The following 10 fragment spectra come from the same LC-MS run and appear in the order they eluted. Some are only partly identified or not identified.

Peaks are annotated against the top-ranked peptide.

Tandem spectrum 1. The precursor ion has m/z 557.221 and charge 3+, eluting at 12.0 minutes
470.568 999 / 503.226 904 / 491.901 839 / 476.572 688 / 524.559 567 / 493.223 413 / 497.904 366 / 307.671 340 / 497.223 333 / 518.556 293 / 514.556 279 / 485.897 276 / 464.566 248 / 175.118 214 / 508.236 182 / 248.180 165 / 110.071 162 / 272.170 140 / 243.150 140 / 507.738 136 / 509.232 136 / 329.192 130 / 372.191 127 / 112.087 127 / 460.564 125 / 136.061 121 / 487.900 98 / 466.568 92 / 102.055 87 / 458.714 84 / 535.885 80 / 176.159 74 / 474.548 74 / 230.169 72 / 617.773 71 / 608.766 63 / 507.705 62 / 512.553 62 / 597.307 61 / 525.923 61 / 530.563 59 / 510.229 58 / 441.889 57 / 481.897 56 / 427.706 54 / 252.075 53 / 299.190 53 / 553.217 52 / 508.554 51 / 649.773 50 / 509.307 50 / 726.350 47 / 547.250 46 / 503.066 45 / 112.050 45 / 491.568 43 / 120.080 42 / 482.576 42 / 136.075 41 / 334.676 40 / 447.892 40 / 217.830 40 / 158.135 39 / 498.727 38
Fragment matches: y1 (175.118); y3 (329.192); y4(2+) (243.150); y5(2+) (307.671); y6(2+) (372.191); y8(2+) (510.229); y5-NH3 (597.307); y6-NH3 (726.350); y7-H2O(2+) (427.706); b3-H3PO4 (553.217); precursor-H3PO4(3+) (524.559); precursor-CH4SO(3+) (535.885); imm E (102.055); imm R-NH3 (112.087); intact tag (230.169)
Top candidate: [TMT6plex]-S[Phospho]SS[Phospho]M[Oxidation]EEERPGR
Confidence: 50%
Next best: [TMT6plex]-S[Phospho]S[Phospho]SM[Oxidation]EEERPGR (30%); [TMT6plex]-SS[Phospho]S[Phospho]M[Oxidation]EEERPGR (20%)

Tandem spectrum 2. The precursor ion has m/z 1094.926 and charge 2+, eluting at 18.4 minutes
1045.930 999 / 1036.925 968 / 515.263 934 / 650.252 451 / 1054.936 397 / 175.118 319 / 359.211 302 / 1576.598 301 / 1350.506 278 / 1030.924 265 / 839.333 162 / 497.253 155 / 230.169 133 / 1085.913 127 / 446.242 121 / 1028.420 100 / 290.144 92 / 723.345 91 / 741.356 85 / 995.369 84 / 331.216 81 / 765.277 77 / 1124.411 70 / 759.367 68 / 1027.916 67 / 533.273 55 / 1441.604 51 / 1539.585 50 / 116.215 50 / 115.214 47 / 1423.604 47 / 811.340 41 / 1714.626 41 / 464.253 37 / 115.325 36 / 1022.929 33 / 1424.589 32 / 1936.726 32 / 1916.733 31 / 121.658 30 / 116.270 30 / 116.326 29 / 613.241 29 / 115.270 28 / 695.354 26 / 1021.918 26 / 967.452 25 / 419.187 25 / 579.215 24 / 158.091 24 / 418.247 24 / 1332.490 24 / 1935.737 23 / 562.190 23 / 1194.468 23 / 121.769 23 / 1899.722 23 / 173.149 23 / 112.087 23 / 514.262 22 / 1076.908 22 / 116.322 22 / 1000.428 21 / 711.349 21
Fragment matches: y1 (175.118); y2 (290.144); y3 (419.187); y4 (579.215); y5 (650.252); y6 (765.277); y8 (995.369); y9 (1124.411); y11 (1350.506); y13 (1576.598); b1 (359.211); b2 (446.242); b3 (613.241); b5 (839.333); b8 (1194.468); b11 (1539.585); y1-NH3 (158.091); y4-NH3 (562.190); y11-H2O (1332.490); b3-H3PO4 (515.263); b5-H3PO4 (741.356); b7-H3PO4 (967.452); b11-H3PO4 (1441.604); b15-H3PO4 (1916.733); a1 (331.216); a2 (418.247); a5 (811.340); precursor-H3PO4(2+) (1045.930); precursor-H2O(2+) (1085.913); imm R-NH3 (112.087); intact tag (230.169)
Top candidate: [TMT6plex]-ESS[Phospho]PEPEETEDAC[Carbamidomethyl]EDR
Confidence: 99%
Next best: none in contention
Calculated monoisotopic mass: 2187.8354 Da | Bonds covered: 12 of 15

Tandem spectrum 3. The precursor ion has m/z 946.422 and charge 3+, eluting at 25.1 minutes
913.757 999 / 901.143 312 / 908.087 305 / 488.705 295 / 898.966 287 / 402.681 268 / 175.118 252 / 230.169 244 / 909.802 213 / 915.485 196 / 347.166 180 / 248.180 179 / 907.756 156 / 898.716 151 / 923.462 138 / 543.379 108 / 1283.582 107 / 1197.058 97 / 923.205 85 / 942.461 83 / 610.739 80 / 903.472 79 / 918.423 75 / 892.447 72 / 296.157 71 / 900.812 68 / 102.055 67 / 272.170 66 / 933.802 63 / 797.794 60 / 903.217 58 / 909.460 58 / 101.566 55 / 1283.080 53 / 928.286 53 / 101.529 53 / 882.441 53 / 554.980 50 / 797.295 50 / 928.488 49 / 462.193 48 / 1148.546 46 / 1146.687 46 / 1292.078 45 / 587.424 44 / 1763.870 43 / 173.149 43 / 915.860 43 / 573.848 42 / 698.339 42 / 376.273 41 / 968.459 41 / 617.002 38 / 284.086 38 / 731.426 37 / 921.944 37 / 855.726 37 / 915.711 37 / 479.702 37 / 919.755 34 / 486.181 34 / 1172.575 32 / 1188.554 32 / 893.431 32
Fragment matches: y1 (175.118); y3 (347.166); y4 (462.193); y7(2+) (402.681); y9(2+) (488.705); y11(2+) (610.739); y14(2+) (797.295); b1 (587.424); y9-H2O(2+) (479.702); b6-H3PO4 (1146.687); b6-H3PO4(2+) (573.848); b11-H3PO4 (1763.870); b11-H3PO4(2+) (882.441); b13-H3PO4(2+) (968.459); b17-H3PO4(2+) (1197.058); b19-H3PO4(2+) (1283.080); precursor-H3PO4(3+) (913.757); imm E (102.055); intact tag (230.169); y14(2+) iso1 (797.794); b19-H3PO4(2+) iso1 (1283.582)
Top candidate: [TMT6plex]-K[TMT6plex]YVIS[Phospho]DEEDEDGDGERDGDR
Confidence: 90%
Next best: none in contention
Calculated monoisotopic mass: 2836.2442 Da | Bonds covered: 8 of 19

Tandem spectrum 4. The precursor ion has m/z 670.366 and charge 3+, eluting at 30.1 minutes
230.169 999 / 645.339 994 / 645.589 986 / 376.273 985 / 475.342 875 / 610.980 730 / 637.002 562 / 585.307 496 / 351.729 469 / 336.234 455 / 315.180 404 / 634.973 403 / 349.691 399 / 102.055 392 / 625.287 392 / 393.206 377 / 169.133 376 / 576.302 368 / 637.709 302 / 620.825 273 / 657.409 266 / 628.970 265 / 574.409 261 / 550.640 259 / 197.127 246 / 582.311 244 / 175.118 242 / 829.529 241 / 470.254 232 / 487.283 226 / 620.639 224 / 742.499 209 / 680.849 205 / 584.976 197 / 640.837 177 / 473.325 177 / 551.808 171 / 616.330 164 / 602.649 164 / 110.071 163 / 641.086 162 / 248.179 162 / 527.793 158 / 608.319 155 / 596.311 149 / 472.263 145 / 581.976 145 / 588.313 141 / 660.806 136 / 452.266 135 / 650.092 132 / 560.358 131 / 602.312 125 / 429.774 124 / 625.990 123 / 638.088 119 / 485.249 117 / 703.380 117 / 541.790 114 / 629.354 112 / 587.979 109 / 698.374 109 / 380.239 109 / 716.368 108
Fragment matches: y1 (376.273); y2 (475.342); y3 (574.409); y4(2+) (336.234); y5 (742.499); y6 (829.529); b3 (629.354); b3(2+) (315.180); b4-H3PO4 (698.374); b4-H3PO4(2+) (349.691); b5-H3PO4(2+) (393.206); b7-H3PO4(2+) (485.249); b8-H3PO4(2+) (541.790); b9-H3PO4(2+) (585.307); b9-H2O(2+) (625.287); b10-H3PO4(2+) (620.825); b10-H2O(2+) (660.806); precursor-H3PO4(3+) (637.709); intact tag (230.169)
Top candidate: [TMT6plex]-RQDS[Phospho]SPSLSAPVVK[TMT6plex]
Confidence: 80%
Next best: [TMT6plex]-RQDSS[Phospho]PSLSAPVVK[TMT6plex] (20%)

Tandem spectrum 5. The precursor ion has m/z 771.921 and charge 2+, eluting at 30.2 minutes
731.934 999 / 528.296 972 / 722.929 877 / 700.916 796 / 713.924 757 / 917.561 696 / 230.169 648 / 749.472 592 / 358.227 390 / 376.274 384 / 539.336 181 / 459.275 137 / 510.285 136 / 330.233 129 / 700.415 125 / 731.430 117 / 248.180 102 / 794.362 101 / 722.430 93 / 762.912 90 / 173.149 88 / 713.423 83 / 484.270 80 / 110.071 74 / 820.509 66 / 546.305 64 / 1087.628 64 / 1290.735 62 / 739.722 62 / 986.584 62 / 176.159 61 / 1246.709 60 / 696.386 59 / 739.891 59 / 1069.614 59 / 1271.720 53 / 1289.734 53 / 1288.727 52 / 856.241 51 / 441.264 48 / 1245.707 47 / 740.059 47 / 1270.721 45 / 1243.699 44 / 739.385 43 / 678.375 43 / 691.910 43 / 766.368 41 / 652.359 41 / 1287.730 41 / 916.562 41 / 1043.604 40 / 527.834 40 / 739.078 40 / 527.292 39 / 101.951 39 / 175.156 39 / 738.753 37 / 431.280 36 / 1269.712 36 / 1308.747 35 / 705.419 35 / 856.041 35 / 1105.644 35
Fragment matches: y1 (376.274); y2 (539.336); y4 (749.472); y5 (820.509); y6 (917.561); b1 (358.227); b2 (459.275); b5 (794.362); y7-H3PO4 (986.584); y8-H3PO4 (1087.628); b2-H2O (441.264); b3-H3PO4 (528.296); b5-H3PO4 (696.386); a1 (330.233); a2 (431.280); a5 (766.368); precursor-H3PO4(2+) (722.929); precursor-H2O(2+) (762.912); intact tag (230.169)
Top candidate: [TMT6plex]-QTS[Phospho]PAPLYK[TMT6plex]
Confidence: 99%
Next best: none in contention
Calculated monoisotopic mass: 1541.8260 Da | Bonds covered: 7 of 8

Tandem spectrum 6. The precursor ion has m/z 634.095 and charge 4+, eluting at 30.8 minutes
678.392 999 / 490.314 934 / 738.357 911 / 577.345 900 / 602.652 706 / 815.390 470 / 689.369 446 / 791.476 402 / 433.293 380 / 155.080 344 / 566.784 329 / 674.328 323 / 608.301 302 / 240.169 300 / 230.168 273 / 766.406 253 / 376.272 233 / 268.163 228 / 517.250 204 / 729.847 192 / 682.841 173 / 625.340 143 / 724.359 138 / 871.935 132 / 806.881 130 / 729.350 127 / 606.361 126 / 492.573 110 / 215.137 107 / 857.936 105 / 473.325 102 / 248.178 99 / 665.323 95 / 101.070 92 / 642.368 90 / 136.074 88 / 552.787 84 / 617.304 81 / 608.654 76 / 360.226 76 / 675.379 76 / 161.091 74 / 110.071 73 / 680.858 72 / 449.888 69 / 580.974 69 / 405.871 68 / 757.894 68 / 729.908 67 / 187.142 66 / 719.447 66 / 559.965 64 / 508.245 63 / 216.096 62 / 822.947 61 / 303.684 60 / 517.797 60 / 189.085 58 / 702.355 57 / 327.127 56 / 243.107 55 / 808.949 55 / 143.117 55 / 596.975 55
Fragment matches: y1 (376.272); y2 (433.293); y3 (490.314); y4 (577.345); y5 (678.392); y6 (791.476); b6(2+) (517.250); b7(2+) (566.784); b8(2+) (617.304); b9(2+) (674.328); b9(3+) (449.888); b10(2+) (738.357); b10(3+) (492.573); b12(2+) (815.390); b13(2+) (871.935); b3-H3PO4 (606.361); b3-H3PO4(2+) (303.684); b4-H3PO4 (719.447); b4-H3PO4(2+) (360.226); b6-H2O(2+) (508.245); b7-H3PO4(2+) (517.797); b8-H2O(2+) (608.301); b9-H3PO4(2+) (625.340); b9-H2O(2+) (665.323); b10-H3PO4(2+) (689.369); b10-H2O(2+) (729.350); b10-NH3(2+) (729.847); b12-H3PO4(2+) (766.406); b12-NH3(2+) (806.881); b13-H3PO4(2+) (822.947); int PG (155.080); int TS-CO (161.091); int IT-CO (187.142); int TS (189.085); int IT (215.137); int TN (216.096); int NQ (243.107); int PGI (268.163); imm Q (101.070); imm H (110.071); intact tag (230.168)
Top candidate: [TMT6plex]-RHT[Phospho]LSEVTNQPGIITSGGK[TMT6plex]
Confidence: 98%
Next best: none in contention
Calculated monoisotopic mass: 2532.3467 Da | Bonds covered: 12 of 18

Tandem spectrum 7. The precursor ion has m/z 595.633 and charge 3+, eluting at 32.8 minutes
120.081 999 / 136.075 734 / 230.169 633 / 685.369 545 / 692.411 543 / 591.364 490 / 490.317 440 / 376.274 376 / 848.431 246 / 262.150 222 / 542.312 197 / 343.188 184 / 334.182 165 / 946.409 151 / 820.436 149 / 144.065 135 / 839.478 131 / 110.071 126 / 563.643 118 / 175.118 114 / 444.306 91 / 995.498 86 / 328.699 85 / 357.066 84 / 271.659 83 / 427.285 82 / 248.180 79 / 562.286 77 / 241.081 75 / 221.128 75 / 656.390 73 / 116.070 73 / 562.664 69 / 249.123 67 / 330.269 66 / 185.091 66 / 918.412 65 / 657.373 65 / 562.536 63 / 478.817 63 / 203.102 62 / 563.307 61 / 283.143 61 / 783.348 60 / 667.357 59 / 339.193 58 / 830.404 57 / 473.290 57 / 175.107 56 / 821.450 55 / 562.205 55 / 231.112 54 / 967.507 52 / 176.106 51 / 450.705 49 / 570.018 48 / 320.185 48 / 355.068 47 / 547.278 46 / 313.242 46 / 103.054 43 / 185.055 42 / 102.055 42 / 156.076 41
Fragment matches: y1 (376.274); y2 (490.317); y3 (591.364); y4 (692.411); y5 (839.478); b1 (144.065); b4 (783.348); b5 (946.409); y2-NH3 (473.290); b2-H2O (241.081); b4-H3PO4 (685.369); b4-H3PO4(2+) (343.188); b5-H3PO4 (848.431); b6-H3PO4 (995.498); a1 (116.070); a5 (918.412); int TT-CO (175.107); int TT-H2O (185.091); int TT (203.102); int FT-CO (221.128); int FT-H2O (231.112); int FT (249.123); imm F (120.081); imm Y (136.075); intact tag (230.169)
Top candidate: [Acetyl]-TDS[Phospho]K[TMT6plex]YFTTNK[TMT6plex]
Confidence: 90%
Next best: [Acetyl]-T[Phospho]DSK[TMT6plex]YFTTNK[TMT6plex] (10%)
Calculated monoisotopic mass: 1783.8799 Da | Bonds covered: 7 of 9

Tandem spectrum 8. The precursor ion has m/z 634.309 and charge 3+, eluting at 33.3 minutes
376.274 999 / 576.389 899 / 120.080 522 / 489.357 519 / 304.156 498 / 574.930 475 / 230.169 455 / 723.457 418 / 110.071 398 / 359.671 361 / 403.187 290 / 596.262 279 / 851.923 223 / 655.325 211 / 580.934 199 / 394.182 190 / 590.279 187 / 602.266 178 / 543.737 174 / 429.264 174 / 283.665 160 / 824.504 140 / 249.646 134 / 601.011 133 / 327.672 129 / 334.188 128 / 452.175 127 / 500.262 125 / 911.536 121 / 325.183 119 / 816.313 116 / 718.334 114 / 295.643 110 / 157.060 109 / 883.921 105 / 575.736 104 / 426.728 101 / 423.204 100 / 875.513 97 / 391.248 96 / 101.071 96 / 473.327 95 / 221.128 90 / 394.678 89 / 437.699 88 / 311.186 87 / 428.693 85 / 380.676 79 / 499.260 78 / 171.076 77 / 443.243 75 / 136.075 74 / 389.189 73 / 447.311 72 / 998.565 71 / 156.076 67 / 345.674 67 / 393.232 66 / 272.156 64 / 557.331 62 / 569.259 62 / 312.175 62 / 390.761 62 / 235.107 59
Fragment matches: y1 (376.274); y2 (489.357); y3 (576.389); y4 (723.457); y5 (824.504); y6 (911.536); y7 (998.565); b5 (816.313); b3-H3PO4 (443.243); b4-H3PO4 (590.279); b5-H3PO4 (718.334); imm Q (101.071); imm F (120.080); intact tag (230.169)
Top candidate: [TMT6plex]-SGS[Phospho]M[Oxidation]QSSSTFSLK[TMT6plex]
Confidence: 60%
Next best: [TMT6plex]-S[Phospho]GSM[Oxidation]QSSSTFSLK[TMT6plex] (35%)

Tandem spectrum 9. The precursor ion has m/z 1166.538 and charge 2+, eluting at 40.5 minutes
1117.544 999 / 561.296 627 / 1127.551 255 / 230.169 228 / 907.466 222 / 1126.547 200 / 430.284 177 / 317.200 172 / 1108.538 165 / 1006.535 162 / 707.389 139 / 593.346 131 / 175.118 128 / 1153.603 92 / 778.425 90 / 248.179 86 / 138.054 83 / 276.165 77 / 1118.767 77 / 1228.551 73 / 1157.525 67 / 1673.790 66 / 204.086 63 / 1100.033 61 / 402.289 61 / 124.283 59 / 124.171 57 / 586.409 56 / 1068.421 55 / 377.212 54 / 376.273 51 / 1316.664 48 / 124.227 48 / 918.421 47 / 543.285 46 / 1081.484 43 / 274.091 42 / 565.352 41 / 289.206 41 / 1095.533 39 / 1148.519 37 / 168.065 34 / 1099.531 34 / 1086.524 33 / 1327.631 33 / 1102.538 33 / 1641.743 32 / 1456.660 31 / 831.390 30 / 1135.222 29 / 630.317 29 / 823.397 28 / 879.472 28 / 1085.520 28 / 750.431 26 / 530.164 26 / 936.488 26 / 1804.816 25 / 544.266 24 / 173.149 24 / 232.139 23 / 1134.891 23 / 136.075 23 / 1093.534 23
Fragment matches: y1 (175.118); y2 (276.165); y3 (377.212); y5 (561.296); b1 (317.200); b2 (430.284); b3 (593.346); b4 (707.389); b5 (778.425); b6 (907.466); b7 (1006.535); b8 (1153.603); b9 (1316.664); y5-H2O (543.285); y5-NH3 (544.266); y6-H3PO4 (630.317); y8-H3PO4 (831.390); y9-H3PO4 (918.421); y10-H3PO4 (1081.484); y11-H3PO4 (1228.551); y12-H3PO4 (1327.631); y13-H3PO4 (1456.660); y15-H3PO4 (1641.743); y16-H3PO4 (1804.816); b13-H3PO4 (1673.790); a1 (289.206); a2 (402.289); a3 (565.352); a5 (750.431); a6 (879.472); precursor-H3PO4(2+) (1117.544); precursor-H2O(2+) (1157.525); imm Y (136.075); intact tag (230.169)
Top candidate: [TMT6plex]-SLYNAEVFYSSNS[Phospho]PSTTR
Confidence: 95%
Next best: none in contention
Calculated monoisotopic mass: 2331.0623 Da | Bonds covered: 13 of 17

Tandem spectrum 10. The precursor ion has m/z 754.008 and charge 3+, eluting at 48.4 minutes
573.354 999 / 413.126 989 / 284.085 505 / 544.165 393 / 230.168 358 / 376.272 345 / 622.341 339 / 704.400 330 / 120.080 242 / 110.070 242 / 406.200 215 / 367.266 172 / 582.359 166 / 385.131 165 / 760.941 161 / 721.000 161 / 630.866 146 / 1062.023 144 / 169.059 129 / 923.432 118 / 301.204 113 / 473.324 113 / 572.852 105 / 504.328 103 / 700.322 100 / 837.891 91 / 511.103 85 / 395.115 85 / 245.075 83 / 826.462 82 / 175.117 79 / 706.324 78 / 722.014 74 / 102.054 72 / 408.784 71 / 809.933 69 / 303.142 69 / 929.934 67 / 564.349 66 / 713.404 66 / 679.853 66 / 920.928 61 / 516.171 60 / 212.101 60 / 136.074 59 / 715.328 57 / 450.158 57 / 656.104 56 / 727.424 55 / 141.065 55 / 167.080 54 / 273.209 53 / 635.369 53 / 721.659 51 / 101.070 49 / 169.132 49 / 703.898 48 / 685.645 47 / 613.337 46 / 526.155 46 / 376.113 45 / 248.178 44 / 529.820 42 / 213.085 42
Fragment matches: y1 (376.272); y2(2+) (367.266); y6(2+) (622.341); y7(2+) (679.853); y9(2+) (809.933); b4 (511.103); y3-H3PO4(2+) (408.784); y6-H3PO4(2+) (573.354); y6-H2O(2+) (613.337); y7-H3PO4(2+) (630.866); y8-H3PO4(2+) (704.400); y9-H3PO4(2+) (760.941); y10-H3PO4(2+) (826.462); b2-H3PO4 (169.059); b3-H3PO4 (284.085); b4-H3PO4 (413.126); b5-H3PO4 (544.165); int DP (213.085); int DE (245.075); int DEM (376.113); imm E (102.054); imm F (120.080); intact tag (230.168)
Top candidate: [Acetyl]-S[Phospho]GDEMIFDPTMT[Phospho]K[TMT6plex]K[TMT6plex]
Confidence: 80%
Next best: [Acetyl]-S[Phospho]GDEMIFDPT[Phospho]MTK[TMT6plex]K[TMT6plex] (20%)

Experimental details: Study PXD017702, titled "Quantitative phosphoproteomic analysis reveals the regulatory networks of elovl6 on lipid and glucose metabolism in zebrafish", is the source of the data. organism=Danio rerio. Experimental condition: material: liver; extract: IMAC phosphopeptide enrichment; tmt mix: wild type and elovl6 knockout livers. Proteins were subjected to digestion with trypsin. Instrument used: Q Exactive Plus. Fragmentation used: HCD.